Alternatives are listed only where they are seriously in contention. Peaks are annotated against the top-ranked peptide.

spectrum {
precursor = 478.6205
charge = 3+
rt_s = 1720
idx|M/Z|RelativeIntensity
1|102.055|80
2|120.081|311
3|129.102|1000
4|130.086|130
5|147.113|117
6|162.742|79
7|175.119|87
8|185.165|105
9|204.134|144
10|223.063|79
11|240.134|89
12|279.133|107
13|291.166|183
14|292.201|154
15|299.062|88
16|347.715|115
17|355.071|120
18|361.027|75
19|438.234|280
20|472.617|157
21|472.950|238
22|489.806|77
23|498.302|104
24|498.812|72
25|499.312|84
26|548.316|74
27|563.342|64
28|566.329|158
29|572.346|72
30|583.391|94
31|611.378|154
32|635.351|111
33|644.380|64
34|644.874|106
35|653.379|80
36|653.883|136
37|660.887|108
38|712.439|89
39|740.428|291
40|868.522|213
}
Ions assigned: 147.11: y1 +K, 204.13: y2 +G, 291.17: y3 +S, 438.23: y4 +F, 566.33: y5 +K, 347.72: y6^2+ +K, 660.89: y11^2+, 498.30: b4, 740.43: b6 +LE, 868.52: b7 +K, 498.81: b8^2+ +K, 572.35: b9^2+ +F, 644.38: b11^2+ +SG, 129.10: y1-H2O, 130.09: y1-NH3, 548.32: y5-H2O, 489.81: b8-H2O^2+, 563.34: b9-H2O^2+, 185.17: a2, 472.62: p-H2O^3+, 102.06: immonium E, 120.08: immonium F, 472.95: p-H2O^3+ 13C, 499.31: b8^2+ 13C
What it could be: {"LVRELEKKFSGK": "99%"}
Modified residues: none
Elemental formula: C65H112N18O18
Monoisotopic mass: 1432.8402 Da
Mass error: -0.4 ppm
Intensity explained: 72%
Bonds covered: 8 of 11
Protein match: Small ribosomal subunit protein eS7 (RPS7, P62081)
Residues the ladder does not order: V2-E4, L5-E6

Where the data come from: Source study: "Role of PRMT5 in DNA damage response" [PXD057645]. Taxon: Homo sapiens. Protein cleavage by trypsin. The peptide ions were fragmented by HCD; the mass spectrometer was Orbitrap Exploris 240.